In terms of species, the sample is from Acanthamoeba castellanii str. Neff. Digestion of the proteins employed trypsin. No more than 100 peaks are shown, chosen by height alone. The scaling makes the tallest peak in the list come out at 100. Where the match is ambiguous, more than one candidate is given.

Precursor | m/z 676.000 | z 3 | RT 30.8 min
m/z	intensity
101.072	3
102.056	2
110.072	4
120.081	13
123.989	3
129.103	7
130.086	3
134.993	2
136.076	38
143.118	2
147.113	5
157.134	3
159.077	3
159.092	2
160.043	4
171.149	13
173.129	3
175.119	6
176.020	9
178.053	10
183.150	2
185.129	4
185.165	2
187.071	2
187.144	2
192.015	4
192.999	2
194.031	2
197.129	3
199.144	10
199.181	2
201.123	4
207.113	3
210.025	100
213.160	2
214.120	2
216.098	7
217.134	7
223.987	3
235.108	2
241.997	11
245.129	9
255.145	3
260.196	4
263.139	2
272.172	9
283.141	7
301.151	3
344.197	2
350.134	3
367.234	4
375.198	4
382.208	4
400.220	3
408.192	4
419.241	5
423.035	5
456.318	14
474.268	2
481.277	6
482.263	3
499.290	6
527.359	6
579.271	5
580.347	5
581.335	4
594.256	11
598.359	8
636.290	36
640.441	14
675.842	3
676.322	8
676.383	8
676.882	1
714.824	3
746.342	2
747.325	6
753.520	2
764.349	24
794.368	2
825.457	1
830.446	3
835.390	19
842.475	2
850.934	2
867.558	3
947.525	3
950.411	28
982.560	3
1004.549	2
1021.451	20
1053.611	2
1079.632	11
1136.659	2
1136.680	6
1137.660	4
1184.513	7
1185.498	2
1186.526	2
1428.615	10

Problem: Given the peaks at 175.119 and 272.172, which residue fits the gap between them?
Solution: Taking the difference yields 97.053, in agreement with proline (P), residue mass 97.053.

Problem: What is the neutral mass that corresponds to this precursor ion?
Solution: With 1.00728 as the proton mass, (m/z − 1.00728) × 3 = 2024.978 Da.

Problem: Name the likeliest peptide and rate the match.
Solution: VVVNSVPFYADAQGC(cam)FPR - 0.99

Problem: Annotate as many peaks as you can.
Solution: 175.119 is y_1, 272.172 is y_2, 419.241 is y_3, 579.271 is y_4, 636.290 is y_5, 764.349 is y_6, 835.390 is y_7, 950.411 is y_8, 1021.451 is y_9, 1184.513 is y_10, 1428.615 is y_12, 714.824 is y_12++, 199.144 is b_2, 499.290 is b_5, 598.359 is b_6, 842.475 is b_8, 255.145 is y_2-NH3, 747.325 is y_6-NH3, 481.277 is b_5-H2O, 482.263 is b_5-NH3, 580.347 is b_6-H2O, 581.335 is b_6-NH3, 825.457 is b_8-NH3, 171.149 is a_2, 159.077 is internal AD-CO, 187.071 is internal AD, 197.129 is internal VP, 207.113 is internal YA-CO, 214.120 is internal VN, 217.134 is internal PF-CO, 235.108 is internal YA, 245.129 is internal PF, 283.141 is internal VNS-H2O, 301.151 is internal VNS, 344.197 is internal VPF, 350.134 is internal YAD, 400.220 is internal VVNS, 408.192 is internal PFY, 594.256 is internal PFYAD, 101.072 is immonium Q, 120.081 is immonium F, 136.076 is immonium Y

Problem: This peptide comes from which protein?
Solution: Uncharacterized protein (ACA1_074730, L8HHH3), residues 38 to 55.

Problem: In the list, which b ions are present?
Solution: b2, b5, b6 and b8.

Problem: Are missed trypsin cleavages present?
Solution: Count: 0.